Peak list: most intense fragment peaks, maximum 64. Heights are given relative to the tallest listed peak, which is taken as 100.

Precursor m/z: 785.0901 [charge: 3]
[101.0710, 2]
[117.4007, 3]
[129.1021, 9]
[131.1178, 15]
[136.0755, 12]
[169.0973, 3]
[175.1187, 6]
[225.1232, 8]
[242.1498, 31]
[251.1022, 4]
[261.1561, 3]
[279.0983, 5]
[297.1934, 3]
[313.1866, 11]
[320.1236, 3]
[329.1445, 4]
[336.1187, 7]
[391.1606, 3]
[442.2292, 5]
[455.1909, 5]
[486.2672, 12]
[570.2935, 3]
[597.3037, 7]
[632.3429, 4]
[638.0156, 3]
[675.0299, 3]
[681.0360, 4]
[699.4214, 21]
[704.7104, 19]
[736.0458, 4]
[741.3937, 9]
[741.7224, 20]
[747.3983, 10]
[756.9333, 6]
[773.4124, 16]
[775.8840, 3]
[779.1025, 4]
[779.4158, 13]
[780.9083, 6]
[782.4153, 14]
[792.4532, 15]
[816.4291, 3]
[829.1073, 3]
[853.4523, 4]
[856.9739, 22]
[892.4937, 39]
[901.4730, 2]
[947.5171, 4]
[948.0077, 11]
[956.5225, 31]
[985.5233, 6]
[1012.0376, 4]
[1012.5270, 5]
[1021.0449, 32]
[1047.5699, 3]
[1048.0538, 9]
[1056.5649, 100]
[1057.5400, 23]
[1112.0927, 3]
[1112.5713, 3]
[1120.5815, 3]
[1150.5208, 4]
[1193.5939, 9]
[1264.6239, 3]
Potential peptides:
1) LQAEQAEADKQIAQAKAEVRR	0.99
Elemental formula: C98H169N33O34
Share of listed intensity explained: 64%
Cleavages seen: 11 of 20
Protein match: Flotillin-like protein FloA (floA, B2UQ16)
Organism: Akkermansia muciniphila
Stretches of unproven order: K10-V19
Ion assignments: Q immonium (101.07), y1 (175.12), b2-NH3 (225.12), b2 (242.15), b3 (313.19), int. QAE (329.14), b4 (442.23), b5 (570.29), y18^3 (681.04), y12^2 (699.42), y19^3 (704.71), y20^3 (747.40), y13^2 (756.93), precursor-NH3^3 (779.42), y14^2 (792.45), b16-H2O^2 (853.45), y15^2 (856.97), y16^2 (892.49), y17-H2O^2 (947.52), y17-NH3^2 (948.01), y17^2 (956.52), b19^2 (1012.04), y18-NH3^2 (1012.53), y18^2 (1021.04), y19-NH3^2 (1048.05), y19^2 (1056.56), y20^2 (1120.58)
Another precursor seems to contribute: YDGFAVSYKHPAAVAPAKAPDQAPAQPQNK (4+, m/z 785.15): y2 (261.16), b2 (279.10), b3 (336.12), y4 (486.27), y7 (782.42), y11 (1193.59), y12 (1264.62)

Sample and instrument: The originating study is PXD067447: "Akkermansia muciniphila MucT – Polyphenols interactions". Source organism: Akkermansia muciniphila ATCC BAA-835. Enzymatic digestion was performed using trypsin. Instrument = Orbitrap Exploris 480; fragmentation = HCD.